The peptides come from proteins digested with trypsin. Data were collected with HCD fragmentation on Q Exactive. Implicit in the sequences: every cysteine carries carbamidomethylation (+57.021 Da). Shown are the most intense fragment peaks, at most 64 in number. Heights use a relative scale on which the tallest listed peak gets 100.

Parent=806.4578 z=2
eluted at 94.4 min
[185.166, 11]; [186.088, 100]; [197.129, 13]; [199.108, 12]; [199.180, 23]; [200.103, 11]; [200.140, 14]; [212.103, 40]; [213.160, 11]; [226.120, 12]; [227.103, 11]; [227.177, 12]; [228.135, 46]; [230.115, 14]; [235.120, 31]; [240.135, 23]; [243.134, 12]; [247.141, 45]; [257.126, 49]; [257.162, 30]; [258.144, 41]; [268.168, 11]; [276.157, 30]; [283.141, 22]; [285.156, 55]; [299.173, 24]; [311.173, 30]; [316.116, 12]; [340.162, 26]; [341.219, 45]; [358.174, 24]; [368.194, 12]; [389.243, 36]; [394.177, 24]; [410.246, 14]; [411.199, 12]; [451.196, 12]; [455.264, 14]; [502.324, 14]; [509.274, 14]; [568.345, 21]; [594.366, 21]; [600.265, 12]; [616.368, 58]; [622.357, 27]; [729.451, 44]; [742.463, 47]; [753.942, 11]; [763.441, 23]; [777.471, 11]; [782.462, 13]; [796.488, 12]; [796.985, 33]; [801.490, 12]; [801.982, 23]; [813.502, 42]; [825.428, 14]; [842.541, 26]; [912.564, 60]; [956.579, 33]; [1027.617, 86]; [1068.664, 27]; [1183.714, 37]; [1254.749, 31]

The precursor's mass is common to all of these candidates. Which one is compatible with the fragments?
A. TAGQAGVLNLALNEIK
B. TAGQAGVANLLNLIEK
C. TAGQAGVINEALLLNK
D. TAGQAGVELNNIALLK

TAGQAGVANLLNLIEK, choice B. The b and y ions that match come to 7 for A, 12 for B, 5 for C and 5 for D.

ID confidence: 0.99
Fragment matches: 212.10 = b3-H2O, 228.14 = internal-AGV, 230.12 = b3, 257.13 = internal-AGQ, 258.14 = y2-H2O, 276.16 = y2, 285.16 = internal-VAN, 299.17 = internal-ANL, 340.16 = b4-H2O, 341.22 = internal-NLL, 358.17 = b4, 389.24 = y3, 411.20 = b5-H2O, 455.26 = internal-NLLN, 502.32 = y4, 616.37 = y5, 729.45 = y6, 842.54 = y7, 956.58 = y8, 1027.62 = y9, 1183.71 = y11, 1254.75 = y12